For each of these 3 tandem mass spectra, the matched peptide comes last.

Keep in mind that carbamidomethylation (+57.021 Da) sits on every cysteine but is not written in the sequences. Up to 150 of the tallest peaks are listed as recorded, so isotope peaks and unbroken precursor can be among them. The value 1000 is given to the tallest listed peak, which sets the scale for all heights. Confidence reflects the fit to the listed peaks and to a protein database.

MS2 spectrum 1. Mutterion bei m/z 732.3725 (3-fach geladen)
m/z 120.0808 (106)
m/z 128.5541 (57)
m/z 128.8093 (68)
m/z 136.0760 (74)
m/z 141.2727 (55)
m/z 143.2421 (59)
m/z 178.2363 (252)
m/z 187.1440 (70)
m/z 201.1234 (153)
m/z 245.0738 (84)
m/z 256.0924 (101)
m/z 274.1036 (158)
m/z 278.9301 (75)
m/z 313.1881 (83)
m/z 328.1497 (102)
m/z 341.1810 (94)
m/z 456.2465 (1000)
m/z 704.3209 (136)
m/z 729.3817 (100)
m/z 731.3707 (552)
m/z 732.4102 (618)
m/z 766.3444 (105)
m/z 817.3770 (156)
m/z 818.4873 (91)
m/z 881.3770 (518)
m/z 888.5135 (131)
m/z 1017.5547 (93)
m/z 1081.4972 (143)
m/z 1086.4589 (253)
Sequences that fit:
1. ASDLASAIVTLATVDYM[Oxidation]PPDK as its M+1 isotope (confidence 90%)
What each peak is:
y4: 456.2465
y6: 766.3444
y7: 881.3770
y9: 1081.4972
b3: 274.1036
b8: 729.3817
y3-H2O: 341.1810
y7-CH4SO: 817.3770
b3-H2O: 256.0924
internal VT: 201.1234
imm(Y): 136.0760

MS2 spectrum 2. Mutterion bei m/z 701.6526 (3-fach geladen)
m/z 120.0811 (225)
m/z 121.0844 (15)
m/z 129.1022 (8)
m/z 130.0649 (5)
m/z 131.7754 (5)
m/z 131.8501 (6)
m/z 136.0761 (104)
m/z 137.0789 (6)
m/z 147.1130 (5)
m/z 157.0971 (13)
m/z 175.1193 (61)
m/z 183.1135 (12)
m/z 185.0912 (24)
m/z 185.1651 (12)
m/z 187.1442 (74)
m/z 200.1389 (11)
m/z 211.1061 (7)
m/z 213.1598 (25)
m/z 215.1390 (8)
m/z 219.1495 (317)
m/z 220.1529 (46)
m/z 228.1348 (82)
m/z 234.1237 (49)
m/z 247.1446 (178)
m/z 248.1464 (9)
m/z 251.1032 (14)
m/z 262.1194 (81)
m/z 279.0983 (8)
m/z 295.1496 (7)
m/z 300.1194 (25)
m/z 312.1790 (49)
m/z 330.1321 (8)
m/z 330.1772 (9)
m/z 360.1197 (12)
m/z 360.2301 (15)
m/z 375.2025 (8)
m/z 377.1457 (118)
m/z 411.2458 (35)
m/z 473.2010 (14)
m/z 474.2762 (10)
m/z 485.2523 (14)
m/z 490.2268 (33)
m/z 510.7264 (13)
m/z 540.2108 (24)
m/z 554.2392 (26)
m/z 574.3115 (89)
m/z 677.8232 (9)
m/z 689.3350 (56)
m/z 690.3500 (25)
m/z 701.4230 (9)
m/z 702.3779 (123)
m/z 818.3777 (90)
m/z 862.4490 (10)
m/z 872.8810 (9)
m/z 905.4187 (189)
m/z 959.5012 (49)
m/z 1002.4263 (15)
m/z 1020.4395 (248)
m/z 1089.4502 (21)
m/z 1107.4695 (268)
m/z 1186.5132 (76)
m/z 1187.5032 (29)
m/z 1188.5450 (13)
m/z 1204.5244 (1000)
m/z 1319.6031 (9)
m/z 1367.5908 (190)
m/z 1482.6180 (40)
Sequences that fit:
1. FVINFDYPSN[Deamidated]SEDYVHR (confidence 99%)
What each peak is:
y1: 175.1193
y2: 312.1790
y3: 411.2458
y4: 574.3115
y5: 689.3350
y6: 818.3777
y7: 905.4187
y8: 1020.4395
y8++: 510.7264
y9: 1107.4695
y9++: 554.2392
y10: 1204.5244
y11: 1367.5908
y12: 1482.6180
b2: 247.1446
b3: 360.2301
b4: 474.2762
y2-NH3: 295.1496
y8-H2O: 1002.4263
y9-H2O: 1089.4502
y10-H2O: 1186.5132
a2: 219.1495
internal PS-CO: 157.0971
internal PS: 185.0912
internal VI-CO: 185.1651
internal IN-CO: 200.1389
internal VI: 213.1598
internal IN: 228.1348
internal NF-CO: 234.1237
internal DY-CO: 251.1032
internal NF: 262.1194
internal DY: 279.0983
internal PSN[Deamidated]: 300.1194
internal INF: 375.2025
internal NFD: 377.1457
internal INFD: 490.2268
internal NFDY: 540.2108
imm(F): 120.0811
imm(Y): 136.0761
imm(F) 13C: 121.0844
imm(Y) 13C: 137.0789
a2 13C: 220.1529
b2 13C: 248.1464

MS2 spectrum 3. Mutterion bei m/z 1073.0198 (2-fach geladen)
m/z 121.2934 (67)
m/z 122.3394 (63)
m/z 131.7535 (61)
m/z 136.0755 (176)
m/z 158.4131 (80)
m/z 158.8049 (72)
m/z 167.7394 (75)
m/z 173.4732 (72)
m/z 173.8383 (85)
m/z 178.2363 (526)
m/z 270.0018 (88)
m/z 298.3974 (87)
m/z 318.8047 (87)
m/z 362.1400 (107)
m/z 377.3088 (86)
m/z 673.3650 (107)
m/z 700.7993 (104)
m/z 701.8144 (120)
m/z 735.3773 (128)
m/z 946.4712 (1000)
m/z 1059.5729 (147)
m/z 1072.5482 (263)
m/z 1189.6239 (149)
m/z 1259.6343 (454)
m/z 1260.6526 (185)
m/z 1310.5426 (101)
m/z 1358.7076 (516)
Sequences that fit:
1. ESYYSGVVAEIPNPVNSYR as its M+1 isotope (confidence 90%)
What each peak is:
y6: 735.3773
y8: 946.4712
y11: 1259.6343
y12: 1358.7076
imm(Y): 136.0755

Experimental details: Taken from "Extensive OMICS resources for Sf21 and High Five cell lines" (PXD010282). Species listed for the study: Spodoptera frugiperda and Trichoplusia ni. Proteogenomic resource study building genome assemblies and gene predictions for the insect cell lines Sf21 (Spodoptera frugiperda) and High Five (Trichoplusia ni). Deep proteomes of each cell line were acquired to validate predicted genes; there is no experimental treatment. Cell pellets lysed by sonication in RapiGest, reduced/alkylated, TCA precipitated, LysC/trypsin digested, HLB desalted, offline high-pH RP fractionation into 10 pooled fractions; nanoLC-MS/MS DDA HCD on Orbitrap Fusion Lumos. Protein digestion was performed with trypsin. Fragment m/z values are singly charged equivalents where a charge could be assigned, and as recorded otherwise.